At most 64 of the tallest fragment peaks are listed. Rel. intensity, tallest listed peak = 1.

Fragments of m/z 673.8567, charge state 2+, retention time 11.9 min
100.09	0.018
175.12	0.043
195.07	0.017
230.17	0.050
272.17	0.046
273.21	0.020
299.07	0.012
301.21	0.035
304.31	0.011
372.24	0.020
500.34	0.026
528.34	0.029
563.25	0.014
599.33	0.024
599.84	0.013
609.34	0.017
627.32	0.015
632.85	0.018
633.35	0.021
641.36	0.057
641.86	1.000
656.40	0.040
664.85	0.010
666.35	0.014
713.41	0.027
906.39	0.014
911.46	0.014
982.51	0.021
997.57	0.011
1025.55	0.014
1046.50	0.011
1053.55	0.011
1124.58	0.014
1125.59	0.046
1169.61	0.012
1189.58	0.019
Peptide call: [TMT6plex]-AAGVQGPSQM[Oxidation]R, probability 90%
Share of listed intensity explained: 76% | Backbone bonds with an ion: 7 of 10 | Precursor neutral mass: 1345.699 Da
Explained peaks:
  175.12 y1
  230.17 intact tag
  273.21 a1
  301.21 b1
  372.24 b2
  500.34 a4
  528.34 b4
  627.32 y6-CH4SO
  641.86 precursor-CH4SO(2+)
  656.40 b5
  664.85 precursor-H2O(2+)
  713.41 b6
  982.51 y10-CH4SO
  1025.55 b9
  1046.50 y10

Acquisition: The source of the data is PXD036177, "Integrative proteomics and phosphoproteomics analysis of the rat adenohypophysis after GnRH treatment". The sample was taken from Rattus norvegicus. Conditions of this sample: material: adenohypophysis; multiplexed conditions: negative control and GnRH (gonadorelin) treated. Protease for the digest: trypsin. MS/MS on Q Exactive HF, fragmentation by HCD.